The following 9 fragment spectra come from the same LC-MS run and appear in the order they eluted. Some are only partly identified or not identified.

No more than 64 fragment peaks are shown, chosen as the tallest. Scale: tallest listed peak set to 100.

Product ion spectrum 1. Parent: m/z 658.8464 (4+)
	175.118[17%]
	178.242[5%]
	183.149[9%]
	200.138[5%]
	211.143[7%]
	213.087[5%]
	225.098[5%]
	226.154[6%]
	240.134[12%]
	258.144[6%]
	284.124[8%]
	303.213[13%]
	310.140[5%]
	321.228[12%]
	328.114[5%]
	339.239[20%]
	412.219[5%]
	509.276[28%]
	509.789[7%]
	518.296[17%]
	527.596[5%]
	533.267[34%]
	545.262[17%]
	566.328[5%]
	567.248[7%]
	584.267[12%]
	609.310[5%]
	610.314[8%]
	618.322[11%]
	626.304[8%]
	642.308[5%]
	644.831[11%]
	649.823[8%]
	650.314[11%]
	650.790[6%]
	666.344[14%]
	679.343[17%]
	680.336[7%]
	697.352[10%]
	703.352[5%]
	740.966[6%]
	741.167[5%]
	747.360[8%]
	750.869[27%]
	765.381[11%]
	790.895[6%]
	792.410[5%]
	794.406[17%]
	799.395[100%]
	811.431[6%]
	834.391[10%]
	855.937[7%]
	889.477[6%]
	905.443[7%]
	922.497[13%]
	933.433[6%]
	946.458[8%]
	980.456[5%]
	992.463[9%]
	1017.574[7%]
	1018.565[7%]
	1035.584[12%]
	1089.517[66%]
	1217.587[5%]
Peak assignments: [(175.118, "y1"), (183.149, "int. PI-28"), (200.138, "int. AK"), (211.143, "int. PI"), (213.087, "int. PD"), (226.154, "b2"), (240.134, "int. EK-18"), (258.144, "int. EK"), (284.124, "int. PDA"), (303.213, "y2"), (310.140, "int. PPD"), (321.228, "b3-18"), (328.114, "int. PDD"), (339.239, "b3"), (412.219, "int. PDAK"), (518.296, "b9(2+)"), (533.267, "y15(3+)"), (545.262, "y10(2+)"), (584.267, "int. PDDQK"), (609.310, "y11(2+)"), (618.322, "y5"), (644.831, "y12(2+)"), (666.344, "b6"), (697.352, "int. PDDQKL"), (747.360, "y6"), (750.869, "y14(2+)"), (765.381, "y21(3+)"), (794.406, "b7"), (799.395, "y15(2+)"), (834.391, "y7"), (855.937, "y16(2+)"), (922.497, "b8"), (992.463, "y9"), (1017.574, "b9-18"), (1018.565, "b9-17"), (1035.584, "b9"), (1089.517, "y10")]
Best candidate: KPIPDDQKLPPDAKPSASEGEEKR
Assignment confidence: 0.99
Molecular formula: C113H186N32O40
Mass error: +2.3 ppm
Protein match: Protein piccolo (Pclo, Q9QYX7)
Residues: 1176-1199
Taxon: Mus musculus

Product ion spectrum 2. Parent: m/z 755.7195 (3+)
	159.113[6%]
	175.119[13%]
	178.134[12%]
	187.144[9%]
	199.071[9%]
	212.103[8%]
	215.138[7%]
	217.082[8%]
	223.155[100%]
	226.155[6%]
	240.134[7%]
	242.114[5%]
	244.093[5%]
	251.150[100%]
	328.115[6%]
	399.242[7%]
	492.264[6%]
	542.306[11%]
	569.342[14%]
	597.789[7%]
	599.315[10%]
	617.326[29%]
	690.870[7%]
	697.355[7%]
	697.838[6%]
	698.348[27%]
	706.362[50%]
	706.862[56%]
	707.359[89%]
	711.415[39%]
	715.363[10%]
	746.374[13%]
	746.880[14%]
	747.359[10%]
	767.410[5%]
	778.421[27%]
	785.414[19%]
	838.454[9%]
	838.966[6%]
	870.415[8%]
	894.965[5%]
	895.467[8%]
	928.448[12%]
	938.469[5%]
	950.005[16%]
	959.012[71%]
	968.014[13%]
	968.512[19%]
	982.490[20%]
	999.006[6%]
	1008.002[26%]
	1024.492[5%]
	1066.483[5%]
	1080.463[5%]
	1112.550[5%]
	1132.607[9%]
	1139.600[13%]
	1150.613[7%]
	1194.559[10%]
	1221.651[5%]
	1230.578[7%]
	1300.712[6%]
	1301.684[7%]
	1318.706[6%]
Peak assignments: [(223.155, "a2"), (242.114, "int. PGS"), (251.150, "b2"), (599.315, "y7-18"), (617.326, "y7"), (767.410, "y9-18"), (785.414, "y9"), (838.454, "y17-98(2+)"), (959.012, "y20-98(2+)"), (999.006, "y20-18(2+)"), (1008.002, "y20(2+)"), (1139.600, "y12")]
Best candidate: HLPGSPSIRT[Phospho]PEKPAPGSATGK
Assignment confidence: 0.40
Close rivals: HLPGSPS[Phospho]IRTPEKPAPGSATGK (prob. 0.15); HLPGS[Phospho]PSIRTPEKPAPGSATGK (prob. 0.05)
The doubt is over which residue is modified.

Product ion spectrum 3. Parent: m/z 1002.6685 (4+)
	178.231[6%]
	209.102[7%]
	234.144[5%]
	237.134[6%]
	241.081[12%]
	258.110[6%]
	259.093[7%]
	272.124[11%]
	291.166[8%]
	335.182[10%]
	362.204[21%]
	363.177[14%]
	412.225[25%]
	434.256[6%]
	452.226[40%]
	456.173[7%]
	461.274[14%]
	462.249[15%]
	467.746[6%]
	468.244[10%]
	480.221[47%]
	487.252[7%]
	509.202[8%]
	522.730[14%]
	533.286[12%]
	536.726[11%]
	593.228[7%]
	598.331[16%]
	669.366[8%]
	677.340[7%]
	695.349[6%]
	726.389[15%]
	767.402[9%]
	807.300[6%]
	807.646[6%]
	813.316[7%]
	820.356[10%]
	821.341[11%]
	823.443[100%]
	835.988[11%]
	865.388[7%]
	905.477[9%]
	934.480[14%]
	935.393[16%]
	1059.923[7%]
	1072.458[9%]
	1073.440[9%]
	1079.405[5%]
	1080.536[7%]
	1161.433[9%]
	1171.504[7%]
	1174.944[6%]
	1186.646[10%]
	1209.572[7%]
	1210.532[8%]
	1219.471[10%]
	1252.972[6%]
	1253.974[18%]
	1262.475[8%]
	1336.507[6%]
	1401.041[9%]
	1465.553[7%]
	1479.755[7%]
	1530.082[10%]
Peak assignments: [(209.102, "int. AH"), (234.144, "y2"), (237.134, "int. HV"), (241.081, "int. EE-18"), (258.110, "int. EQ"), (259.093, "int. EE"), (272.124, "b3"), (291.166, "y3"), (335.182, "y7(2+)"), (362.204, "y4"), (363.177, "int. HPQ"), (412.225, "y9(2+)"), (452.226, "a5"), (456.173, "int. PQDD"), (461.274, "y5"), (462.249, "int. PGAHV"), (467.746, "y10-17(2+)"), (480.221, "b5"), (533.286, "int. PGAHVA"), (536.726, "b10(2+)"), (593.228, "int. PQDDH"), (598.331, "y6"), (669.366, "y7"), (726.389, "y8"), (820.356, "b8"), (823.443, "y9"), (934.480, "y10-17"), (935.393, "b9"), (1072.458, "b10"), (1080.536, "y11"), (1171.504, "b11"), (1209.572, "y12"), (1252.972, "b22-18(2+)")]
Best candidate: AAEAHPQDDHVEEEC[Carbamidomethyl]FHDC[Carbamidomethyl]SASFEEEQPGAHVAGSK
Assignment confidence: 0.90
Molecular formula: C166H239N49O64S2
Mass error: +1.3 ppm
Protein match: Tetratricopeptide repeat protein 1 (Ttc1, Q91Z38)
Residues: 48-83
Taxon: Mus musculus

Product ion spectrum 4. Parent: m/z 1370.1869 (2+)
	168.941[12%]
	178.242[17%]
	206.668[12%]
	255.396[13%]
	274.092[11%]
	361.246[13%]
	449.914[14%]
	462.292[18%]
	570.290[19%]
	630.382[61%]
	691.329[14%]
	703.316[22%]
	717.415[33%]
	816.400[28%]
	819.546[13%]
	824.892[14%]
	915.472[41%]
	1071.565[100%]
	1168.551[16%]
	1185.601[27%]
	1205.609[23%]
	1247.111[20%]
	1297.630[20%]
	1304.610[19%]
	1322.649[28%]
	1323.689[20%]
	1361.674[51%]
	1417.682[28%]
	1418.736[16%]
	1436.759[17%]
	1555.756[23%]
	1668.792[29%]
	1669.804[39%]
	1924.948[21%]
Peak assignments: [(361.246, "y3"), (462.292, "y4"), (570.290, "b5-18"), (630.382, "y6"), (703.316, "b6"), (717.415, "y7"), (816.400, "b7"), (915.472, "b8"), (1071.565, "y10"), (1185.601, "y11"), (1304.610, "b12"), (1322.649, "y12"), (1361.674, "parent-17(2+)"), (1417.682, "b13"), (1418.736, "y13-17"), (1668.792, "b15"), (1669.804, "b15 M+1")]
Best candidate: SKDKEDLVC[Carbamidomethyl]SAALHNPQESPATLTK
Assignment confidence: 0.90
Molecular formula: C115H191N33O42S
Mass error: +1.7 ppm
Protein match: Reticulon-4 (Rtn4, Q99P72)
Residues: 311-335
Taxon: Mus musculus

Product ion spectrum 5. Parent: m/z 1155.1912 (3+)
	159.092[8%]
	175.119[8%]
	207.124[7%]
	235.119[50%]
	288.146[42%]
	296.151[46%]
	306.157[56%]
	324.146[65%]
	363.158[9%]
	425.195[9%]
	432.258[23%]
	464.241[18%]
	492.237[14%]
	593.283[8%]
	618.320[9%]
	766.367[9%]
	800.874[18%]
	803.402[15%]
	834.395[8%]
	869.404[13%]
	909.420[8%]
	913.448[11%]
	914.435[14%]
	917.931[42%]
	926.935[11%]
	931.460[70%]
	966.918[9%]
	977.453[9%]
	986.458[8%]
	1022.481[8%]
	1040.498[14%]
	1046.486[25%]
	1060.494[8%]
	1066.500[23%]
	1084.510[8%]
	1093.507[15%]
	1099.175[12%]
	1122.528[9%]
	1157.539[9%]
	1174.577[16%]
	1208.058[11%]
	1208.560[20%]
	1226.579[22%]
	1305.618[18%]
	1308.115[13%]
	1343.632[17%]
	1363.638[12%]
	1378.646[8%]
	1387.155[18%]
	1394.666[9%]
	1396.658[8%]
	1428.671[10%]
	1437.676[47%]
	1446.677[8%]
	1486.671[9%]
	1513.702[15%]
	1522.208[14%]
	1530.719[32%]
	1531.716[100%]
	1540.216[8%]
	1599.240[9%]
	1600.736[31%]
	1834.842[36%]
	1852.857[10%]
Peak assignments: [(159.092, "imm(W)"), (175.119, "y1"), (207.124, "int. PH-28"), (235.119, "int. PH"), (288.146, "b3-18"), (296.151, "int. HW-28"), (306.157, "b3"), (324.146, "int. HW"), (425.195, "int. HWT"), (432.258, "y4"), (464.241, "a4"), (492.237, "b4"), (593.283, "b5"), (618.320, "y6"), (766.367, "b15(2+)"), (800.874, "y16-98(2+)"), (803.402, "y9"), (869.404, "y17-98(2+)"), (913.448, "y10-18"), (914.435, "y10-17"), (917.931, "b18-98(2+)"), (931.460, "y10"), (966.918, "b18(2+)"), (986.458, "y19-98(2+)"), (1046.486, "y11"), (1122.528, "parent-98(3+)"), (1157.539, "y12-17"), (1174.577, "y12"), (1208.058, "y24-98(2+)"), (1208.560, "y24-98(2+) M+1"), (1305.618, "y13"), (1308.115, "y26-98(2+)"), (1343.632, "y27-98(2+)"), (1387.155, "y28-98(2+)"), (1394.666, "b14"), (1437.676, "y29-98(2+)"), (1486.671, "y29(2+)"), (1513.702, "b15-18"), (1530.719, "y30-98(2+)"), (1531.716, "b15"), (1599.240, "y31-98(2+)"), (1600.736, "y16-98"), (1834.842, "b18-98")]
Best candidate: APHWTSASLTEAAAHPHS[Phospho]PEMKDQGGAGEGLSR
Assignment confidence: 0.99
Molecular formula: C143H220N45O52PS
Mass error: +3.0 ppm
Protein match: Microtubule-associated protein 2 (Map2, P20357)
Residues: 11-43
Taxon: Mus musculus

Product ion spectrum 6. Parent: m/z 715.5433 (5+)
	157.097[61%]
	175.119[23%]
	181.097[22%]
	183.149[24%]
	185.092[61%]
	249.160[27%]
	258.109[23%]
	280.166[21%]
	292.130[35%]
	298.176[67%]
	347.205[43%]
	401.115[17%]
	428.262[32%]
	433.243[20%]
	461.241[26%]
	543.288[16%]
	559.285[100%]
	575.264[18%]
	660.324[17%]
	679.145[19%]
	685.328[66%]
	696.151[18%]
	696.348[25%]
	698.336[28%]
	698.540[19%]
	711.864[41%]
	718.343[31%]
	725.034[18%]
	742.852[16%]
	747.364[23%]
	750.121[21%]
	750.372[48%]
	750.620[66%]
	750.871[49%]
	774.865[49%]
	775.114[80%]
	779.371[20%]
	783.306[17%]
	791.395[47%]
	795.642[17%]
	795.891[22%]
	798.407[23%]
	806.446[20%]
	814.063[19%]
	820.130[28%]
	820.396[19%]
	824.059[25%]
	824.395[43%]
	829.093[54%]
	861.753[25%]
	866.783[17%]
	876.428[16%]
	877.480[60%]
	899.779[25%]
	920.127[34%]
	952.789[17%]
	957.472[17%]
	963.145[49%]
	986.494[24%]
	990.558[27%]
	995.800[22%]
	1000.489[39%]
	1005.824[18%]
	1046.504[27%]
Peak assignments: [(157.097, "a2"), (175.119, "y1"), (185.092, "b2"), (258.109, "int. AEG"), (280.166, "b3-18"), (298.176, "b3"), (347.205, "y3"), (433.243, "a4"), (461.241, "b4"), (559.285, "y5"), (685.328, "y7-98"), (718.343, "b6"), (783.306, "y7"), (798.407, "y8-98"), (824.059, "y23(3+)"), (824.395, "y23(3+) M+1"), (861.753, "y24(3+)"), (952.789, "y26(3+)"), (995.800, "y27(3+)")]
Best candidate: SPLYQEC[Carbamidomethyl]LLAEAEGRPLREPGSSHLGS[Phospho]PDTAR
Assignment confidence: 0.90
Molecular formula: C148H238N45O54PS
Mass error: +2.3 ppm
Protein match: Regulator of G-protein signaling 14 (Rgs14, P97492)
Residues: 177-208
Taxon: Mus musculus

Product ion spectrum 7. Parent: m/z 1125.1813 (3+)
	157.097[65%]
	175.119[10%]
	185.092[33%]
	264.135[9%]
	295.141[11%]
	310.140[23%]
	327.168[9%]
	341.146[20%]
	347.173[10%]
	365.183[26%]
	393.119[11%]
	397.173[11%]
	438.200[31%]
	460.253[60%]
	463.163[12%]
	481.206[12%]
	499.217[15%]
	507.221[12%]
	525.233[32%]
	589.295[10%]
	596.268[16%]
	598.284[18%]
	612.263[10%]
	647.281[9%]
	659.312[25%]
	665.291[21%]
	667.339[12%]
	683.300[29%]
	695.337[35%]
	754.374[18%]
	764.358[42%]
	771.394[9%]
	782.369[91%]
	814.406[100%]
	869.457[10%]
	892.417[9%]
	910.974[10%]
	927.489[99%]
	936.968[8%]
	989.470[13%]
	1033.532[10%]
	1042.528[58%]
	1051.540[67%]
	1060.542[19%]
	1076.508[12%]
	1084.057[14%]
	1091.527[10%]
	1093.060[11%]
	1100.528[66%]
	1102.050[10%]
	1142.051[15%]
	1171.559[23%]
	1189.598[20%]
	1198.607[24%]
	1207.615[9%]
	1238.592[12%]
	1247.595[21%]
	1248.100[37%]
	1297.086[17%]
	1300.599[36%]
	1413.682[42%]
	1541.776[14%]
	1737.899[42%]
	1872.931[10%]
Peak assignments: [(157.097, "a2"), (175.119, "y1"), (185.092, "b2"), (264.135, "b3-18"), (310.140, "int. PPD"), (341.146, "int. PDQ"), (393.119, "int. PNT[Phospho]"), (397.173, "b4"), (438.200, "int. PPDQ"), (460.253, "y4"), (463.163, "int. T[Phospho]PPS"), (499.217, "int. PDQSA"), (507.221, "b5-18"), (525.233, "b5"), (589.295, "y5"), (596.268, "int. PPDQSA"), (598.284, "int. PDQSAV"), (612.263, "b6"), (665.291, "b7-18"), (683.300, "b7"), (754.374, "a8"), (764.358, "b8-18"), (771.394, "y13(2+)"), (782.369, "b8"), (814.406, "y7"), (869.457, "y15(2+)"), (910.974, "y16-98(2+)"), (927.489, "y8"), (1042.528, "y9"), (1051.540, "y19-98(2+)"), (1076.508, "b11-98"), (1091.527, "y19-18(2+)"), (1100.528, "y19(2+)"), (1142.051, "y20-98(2+)"), (1171.559, "y10"), (1247.595, "y22-98(2+)"), (1248.100, "y22-98(2+) M+1"), (1300.599, "y11"), (1413.682, "y12"), (1541.776, "y13"), (1737.899, "y15")]
Best candidate: SPPDQSAVPNT[Phospho]PPST[Phospho]PVKLEEDLPQEPTSR
Assignment confidence: 0.90
Close rivals: SPPDQSAVPNT[Phospho]PPS[Phospho]TPVKLEEDLPQEPTSR (prob. 0.05)
The doubt is over which residue is modified.
Molecular formula: C138H223N37O57P2
Mass error: +1.7 ppm
Protein match: Alpha-adducin (Add1, Q9QYC0)
Residues: 600-629
Taxon: Mus musculus

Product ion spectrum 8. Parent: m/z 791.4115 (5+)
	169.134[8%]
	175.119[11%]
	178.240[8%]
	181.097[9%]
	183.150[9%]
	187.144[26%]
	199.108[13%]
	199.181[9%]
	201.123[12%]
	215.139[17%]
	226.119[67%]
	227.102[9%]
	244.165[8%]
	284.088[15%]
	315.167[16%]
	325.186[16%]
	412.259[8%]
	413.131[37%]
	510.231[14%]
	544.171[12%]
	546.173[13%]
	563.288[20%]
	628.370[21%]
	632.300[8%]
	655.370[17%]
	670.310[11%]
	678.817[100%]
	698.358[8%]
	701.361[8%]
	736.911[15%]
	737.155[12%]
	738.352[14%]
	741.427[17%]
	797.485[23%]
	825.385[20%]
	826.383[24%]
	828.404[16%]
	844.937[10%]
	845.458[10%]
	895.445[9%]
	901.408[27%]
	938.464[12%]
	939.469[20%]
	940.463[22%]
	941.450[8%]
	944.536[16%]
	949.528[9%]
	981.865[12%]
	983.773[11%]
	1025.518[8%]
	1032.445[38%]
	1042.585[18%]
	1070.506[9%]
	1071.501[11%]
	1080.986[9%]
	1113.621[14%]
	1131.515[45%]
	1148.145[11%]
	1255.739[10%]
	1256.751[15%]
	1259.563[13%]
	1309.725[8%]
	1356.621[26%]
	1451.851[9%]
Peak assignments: [(226.119, "b3-18"), (244.165, "y2"), (315.167, "b4"), (412.259, "y4"), (628.370, "y12(2+)"), (797.485, "y8"), (949.528, "y28(3+)"), (981.865, "y29(3+)"), (1255.739, "y12"), (1451.851, "y14")]
Best candidate: ATAAPTAASST[Phospho]PPPEGATPQPGVHNLPVPTLFGTVKPAPK
Assignment confidence: 0.20
Close rivals: ATAAPTAAS[Phospho]STPPPEGATPQPGVHNLPVPTLFGTVKPAPK (prob. 0.10); ATAAPTAASSTPPPEGAT[Phospho]PQPGVHNLPVPTLFGTVKPAPK (prob. 0.10); ATAAPTAASS[Phospho]TPPPEGATPQPGVHNLPVPTLFGTVKPAPK (prob. 0.10)
The doubt is over which residue is modified.
Another precursor seems to contribute: LLPQVMYLDGYDR, 2+, precursor 791.90. Ions: y1 175.119, y4 510.231, b7 845.458, y7 901.408, y8 1032.445, y9 1131.515, y10 1259.563, y11 1356.621

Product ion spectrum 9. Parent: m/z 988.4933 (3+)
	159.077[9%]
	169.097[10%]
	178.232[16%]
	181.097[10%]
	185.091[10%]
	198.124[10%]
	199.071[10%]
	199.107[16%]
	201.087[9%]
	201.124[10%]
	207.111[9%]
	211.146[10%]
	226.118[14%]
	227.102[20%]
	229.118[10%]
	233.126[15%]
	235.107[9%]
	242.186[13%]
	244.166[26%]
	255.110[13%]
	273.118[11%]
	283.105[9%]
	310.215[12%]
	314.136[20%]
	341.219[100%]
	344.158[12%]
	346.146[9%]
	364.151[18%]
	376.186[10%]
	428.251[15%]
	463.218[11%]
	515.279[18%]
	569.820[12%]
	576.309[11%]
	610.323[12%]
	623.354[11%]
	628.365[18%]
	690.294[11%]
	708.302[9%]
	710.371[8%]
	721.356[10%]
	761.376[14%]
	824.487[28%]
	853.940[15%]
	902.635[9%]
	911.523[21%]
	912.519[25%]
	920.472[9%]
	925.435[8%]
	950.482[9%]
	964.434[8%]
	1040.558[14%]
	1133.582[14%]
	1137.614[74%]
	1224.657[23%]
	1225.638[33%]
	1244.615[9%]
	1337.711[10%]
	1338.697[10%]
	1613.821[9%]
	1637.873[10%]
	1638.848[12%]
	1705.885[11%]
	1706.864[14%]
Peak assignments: [(159.077, "b2"), (244.166, "y2"), (255.110, "int. SGQ-18"), (273.118, "int. SGQ"), (310.215, "int. PVL"), (314.136, "int. SPE"), (341.219, "y3"), (344.158, "b4"), (364.151, "int. SFE"), (376.186, "int. FEV"), (428.251, "y4"), (463.218, "int. SFEV"), (515.279, "y5"), (628.365, "y6"), (824.487, "y8"), (911.523, "y9"), (1040.558, "y10"), (1137.614, "y11"), (1224.657, "y12"), (1337.711, "y13"), (1705.885, "y17-98")]
Best candidate: ASGQSFEVILKS[Phospho]PSDLSPESPVLSSPPK
Assignment confidence: 0.70
Close rivals: ASGQSFEVILKSPS[Phospho]DLSPESPVLSSPPK (prob. 0.15); ASGQS[Phospho]FEVILKSPSDLSPESPVLSSPPK (prob. 0.10)
The doubt is over which residue is modified.
Protein match: Stathmin-3 (Stmn3, O70166)
Residues: 49-76
Taxon: Mus musculus

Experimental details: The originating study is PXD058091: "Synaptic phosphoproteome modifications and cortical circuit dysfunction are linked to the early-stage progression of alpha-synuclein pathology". Sample source (organism): Mus musculus. Mice were injected in the cortex or striatum with mouse alpha-synuclein preformed fibrils (PFFs) or monomeric alpha-synuclein as control to model early synucleinopathy. Phosphoproteomics of sensorimotor cortex homogenates 3 months post-injection compares PFF- versus monomer-injected animals for each injection site. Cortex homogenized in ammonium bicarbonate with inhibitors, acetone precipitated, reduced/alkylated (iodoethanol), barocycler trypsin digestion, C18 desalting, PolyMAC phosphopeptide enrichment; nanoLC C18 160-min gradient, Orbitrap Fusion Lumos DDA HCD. Recorded for this sample: strain: C57; material: sensorimotor cortex homogenate; treatment: alpha-synuclein preformed fibrils; time: 3 months post-injection; extract: phosphopeptide enrichment (PolyMAC). Proteins were subjected to digestion with trypsin. Instrument and fragmentation method: Orbitrap Fusion Lumos, HCD.